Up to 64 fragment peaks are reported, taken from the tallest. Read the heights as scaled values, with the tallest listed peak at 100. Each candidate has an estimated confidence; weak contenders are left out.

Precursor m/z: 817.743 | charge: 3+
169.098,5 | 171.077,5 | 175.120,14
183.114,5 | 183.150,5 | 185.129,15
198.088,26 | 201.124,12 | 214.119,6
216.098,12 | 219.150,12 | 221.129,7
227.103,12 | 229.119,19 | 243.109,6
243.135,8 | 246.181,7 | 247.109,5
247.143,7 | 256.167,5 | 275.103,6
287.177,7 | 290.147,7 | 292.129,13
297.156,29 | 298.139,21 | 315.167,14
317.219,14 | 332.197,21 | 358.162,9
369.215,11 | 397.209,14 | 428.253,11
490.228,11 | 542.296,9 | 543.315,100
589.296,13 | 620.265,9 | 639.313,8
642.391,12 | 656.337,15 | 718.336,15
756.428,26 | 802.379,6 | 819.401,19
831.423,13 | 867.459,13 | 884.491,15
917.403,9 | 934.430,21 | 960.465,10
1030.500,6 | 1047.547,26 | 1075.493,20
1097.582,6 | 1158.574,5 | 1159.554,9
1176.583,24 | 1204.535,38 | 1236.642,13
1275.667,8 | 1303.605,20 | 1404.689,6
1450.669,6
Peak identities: 198.088 (b2-H2O), 201.124 (DL-CO internal), 214.119 (NV internal), 216.098 (b2), 227.103 (PE internal), 229.119 (DL internal), 243.109 (QN internal), 243.135 (LE internal), 246.181 (y2), 287.177 (a3), 292.129 (YQ internal), 297.156 (b3-H2O), 298.139 (PEA internal), 315.167 (b3), 317.219 (y3), 358.162 (DLE internal), 397.209 (VPEA internal), 428.253 (b4), 542.296 (b5), 543.315 (y5), 639.313 (b6-NH3), 642.391 (y6), 656.337 (b6), 756.428 (y7), 802.379 (b7-NH3), 819.401 (b7), 867.459 (y8-NH3), 884.491 (y8), 917.403 (b8-NH3), 934.430 (b8), 1030.500 (b9-NH3), 1047.547 (y9), 1158.574 (y10-H2O), 1159.554 (y10-NH3), 1176.583 (y10), 1275.667 (y11)
Interpretation: (cam)-ASVLNNYDLEVEYQNVPEAVK
Confidence: 70%
Neutral mass: 2450.207 Da

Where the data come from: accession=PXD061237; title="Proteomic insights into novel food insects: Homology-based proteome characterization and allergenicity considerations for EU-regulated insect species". Six edible insect species were profiled by nanoflow LC-MS/MS to build homology-based protein databases and detect allergens. The design compares species rather than treatments. Conditions of this sample: material: dried whole insect powder. Digestion enzyme: trypsin. Instrument: Q Exactive HF.